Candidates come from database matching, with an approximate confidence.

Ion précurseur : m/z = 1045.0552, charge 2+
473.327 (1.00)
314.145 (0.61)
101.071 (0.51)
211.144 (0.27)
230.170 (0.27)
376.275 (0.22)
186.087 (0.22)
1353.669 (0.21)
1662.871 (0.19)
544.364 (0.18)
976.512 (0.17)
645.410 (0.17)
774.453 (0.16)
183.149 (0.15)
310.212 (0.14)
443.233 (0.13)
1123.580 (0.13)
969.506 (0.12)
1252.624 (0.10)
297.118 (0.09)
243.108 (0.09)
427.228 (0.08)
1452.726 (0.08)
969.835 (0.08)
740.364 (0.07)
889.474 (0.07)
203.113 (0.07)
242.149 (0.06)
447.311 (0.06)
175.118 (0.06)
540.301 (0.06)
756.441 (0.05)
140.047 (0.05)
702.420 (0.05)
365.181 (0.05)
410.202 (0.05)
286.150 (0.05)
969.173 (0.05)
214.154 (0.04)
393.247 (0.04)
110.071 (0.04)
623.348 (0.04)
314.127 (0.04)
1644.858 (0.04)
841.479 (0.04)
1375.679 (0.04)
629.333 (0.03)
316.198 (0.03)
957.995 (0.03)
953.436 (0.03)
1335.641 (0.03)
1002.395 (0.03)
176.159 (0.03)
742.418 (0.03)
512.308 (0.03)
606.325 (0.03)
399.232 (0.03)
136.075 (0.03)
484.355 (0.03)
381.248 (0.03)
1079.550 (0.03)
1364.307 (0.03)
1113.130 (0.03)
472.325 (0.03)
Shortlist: {"ANQLPLVTEFSDETAPK[+229.1629]": "firm"}
PTMs: a TMT 6/10/11-plex tag on K17
Intensity explained: 78%
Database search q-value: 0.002
Source protein: Protein disulfide-isomerase (NEMVEDRAFT_v1g118540, A7SHH5)
Position in protein: 227-243
Species: Nematostella vectensis
Order taken from the database: A1-N2, P5-L6
Fragment annotation:
- immonium Q, 101.07
- int. LP-CO, 183.15
- b2, 186.09
- int. LP, 211.14
- int. QL-CO, 214.15
- cleaved tag, 230.17
- int. QL, 242.15
- int. NQ, 243.11
- a3, 286.15
- b3-NH3, 297.12
- int. PLV, 310.21
- b3, 314.15
- y1, 376.28
- a4, 399.23
- b4-NH3, 410.20
- b4, 427.23
- y2, 473.33
- int. PLVTE, 540.30
- y3, 544.36
- y4, 645.41
- y5-H2O, 756.44
- y5, 774.45
- y6, 889.47
- y7, 976.51
- y8, 1123.58
- y9, 1252.62
- y10, 1353.67
- y11, 1452.73
- y13-H2O, 1644.86
- y13, 1662.87

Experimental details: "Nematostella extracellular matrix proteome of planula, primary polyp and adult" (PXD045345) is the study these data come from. The biological material was derived from Nematostella vectensis. The sample: material: decellularized mesoglea (extracellular matrix). Protein digestion was performed with trypsin. Instrument used: Q Exactive.